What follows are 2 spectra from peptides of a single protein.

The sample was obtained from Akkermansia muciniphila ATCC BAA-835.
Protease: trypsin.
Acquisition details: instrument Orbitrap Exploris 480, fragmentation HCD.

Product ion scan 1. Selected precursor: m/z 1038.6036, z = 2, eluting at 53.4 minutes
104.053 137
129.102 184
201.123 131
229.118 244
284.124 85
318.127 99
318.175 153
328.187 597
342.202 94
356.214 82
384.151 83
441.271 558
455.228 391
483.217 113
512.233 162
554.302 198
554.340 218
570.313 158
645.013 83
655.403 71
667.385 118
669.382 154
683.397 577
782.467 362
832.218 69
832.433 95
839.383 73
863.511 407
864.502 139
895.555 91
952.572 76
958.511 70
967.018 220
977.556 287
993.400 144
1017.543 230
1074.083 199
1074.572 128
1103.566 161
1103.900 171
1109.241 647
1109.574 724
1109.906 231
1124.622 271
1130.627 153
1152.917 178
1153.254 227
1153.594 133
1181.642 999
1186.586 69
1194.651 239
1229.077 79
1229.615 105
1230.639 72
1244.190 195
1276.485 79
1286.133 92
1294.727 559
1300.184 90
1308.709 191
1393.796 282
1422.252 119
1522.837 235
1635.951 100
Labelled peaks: y4 (318.18), y6 (554.30), y7 (667.39), y9 (863.51), y10 (977.56), y11 (1124.62), y12 (1181.64), y13 (1294.73), y14 (1393.80), y15 (1522.84), b2 (229.12), b3 (328.19), b4 (441.27), b6 (683.40), b7 (782.47), b8 (895.56), b9 (952.57), y1-H2O (129.10), a2 (201.12), a6 (655.40), int. LEV (342.20)
Ranked matches: {"DIVLLEVLGFNPVIVHGGGK": "90%"}

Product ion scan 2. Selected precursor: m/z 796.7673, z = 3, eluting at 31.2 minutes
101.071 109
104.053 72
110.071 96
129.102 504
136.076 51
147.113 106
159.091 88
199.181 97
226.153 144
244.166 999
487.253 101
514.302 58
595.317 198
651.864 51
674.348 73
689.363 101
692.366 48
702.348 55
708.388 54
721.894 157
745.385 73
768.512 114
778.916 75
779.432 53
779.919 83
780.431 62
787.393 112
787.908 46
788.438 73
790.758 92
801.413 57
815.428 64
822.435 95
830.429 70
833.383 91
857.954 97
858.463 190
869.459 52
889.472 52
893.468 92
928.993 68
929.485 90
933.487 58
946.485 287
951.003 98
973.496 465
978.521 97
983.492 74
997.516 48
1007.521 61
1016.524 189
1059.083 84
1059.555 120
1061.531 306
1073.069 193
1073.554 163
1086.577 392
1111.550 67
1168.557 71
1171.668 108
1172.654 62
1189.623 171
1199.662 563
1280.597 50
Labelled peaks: y1 (147.11), y2 (244.17), y7 (689.36), y8 (788.44), y9 (889.47), y11 (1061.53), y12 (1189.62), y12^2 (595.32), y13^2 (651.86), b6 (674.35), b7 (745.39), b8 (858.46), b9 (973.50), b9^2 (487.25), b10 (1086.58), b11 (1199.66), b13^2 (721.89), b19^2 (951.00), b20^2 (1016.52), b21^2 (1073.07), y1-H2O (129.10), y2-H2O (226.15), y10-NH3 (929.49), b20-H2O^2 (1007.52), a11 (1171.67), parent-H2O^3 (790.76), immonium M (104.05)
Ranked matches: {"SVTRTEALDLIKDGTVSGGMIPK": "99%"}

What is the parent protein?
Acetylglutamate kinase (argB, B2URE3).

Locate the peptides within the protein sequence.
DIVLLEVLGFNPVIVHGGGK (51-70), SVTRTEALDLIKDGTVSGGMIPK (230-252).

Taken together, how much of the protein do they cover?
Sequence coverage is 14% (43 of 297 residues).